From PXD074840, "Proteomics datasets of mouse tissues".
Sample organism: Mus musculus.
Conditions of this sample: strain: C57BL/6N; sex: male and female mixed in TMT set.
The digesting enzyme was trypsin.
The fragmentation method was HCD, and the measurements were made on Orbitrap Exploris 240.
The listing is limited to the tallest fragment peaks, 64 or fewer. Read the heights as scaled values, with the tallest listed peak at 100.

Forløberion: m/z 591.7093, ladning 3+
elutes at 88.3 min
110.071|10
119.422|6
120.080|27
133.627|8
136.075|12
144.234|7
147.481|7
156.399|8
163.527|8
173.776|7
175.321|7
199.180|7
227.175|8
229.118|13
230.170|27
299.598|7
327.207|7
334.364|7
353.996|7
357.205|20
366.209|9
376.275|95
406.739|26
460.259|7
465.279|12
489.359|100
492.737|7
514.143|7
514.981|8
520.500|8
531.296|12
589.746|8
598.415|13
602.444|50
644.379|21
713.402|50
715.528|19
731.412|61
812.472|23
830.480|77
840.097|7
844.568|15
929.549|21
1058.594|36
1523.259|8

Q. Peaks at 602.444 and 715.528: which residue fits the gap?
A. The two peaks differ by 113.084; this matches leucine or isoleucine (L/I), residue mass 113.084.

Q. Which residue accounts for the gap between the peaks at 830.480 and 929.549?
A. For a gap of 99.069, the match is valine (V), with residue mass 99.068.

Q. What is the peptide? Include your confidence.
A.
1. [TMT6plex]-TEALSVVELLLK[TMT6plex], 99%

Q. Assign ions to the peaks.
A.
199.180 int. LL-CO
227.175 int. LL
229.118 int. VE
230.170 whole tag
376.275 y1
460.259 b2
489.359 y2
531.296 b3
602.444 y3
644.379 b4
713.402 b5-H2O
715.528 y4
731.412 b5
812.472 b6-H2O
830.480 b6
844.568 y5
929.549 b7
1058.594 b8

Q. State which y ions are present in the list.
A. y1, y2, y3, y4 and y5.

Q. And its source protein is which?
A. Proteasome adapter and scaffold protein ECM29 (Ecpas, Q6PDI5), residues 1780 to 1791.

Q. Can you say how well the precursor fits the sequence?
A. The theoretical m/z is 591.7094, which gives an error of -0.2 ppm.

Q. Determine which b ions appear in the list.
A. b2, b3, b4, b5, b6, b7 and b8.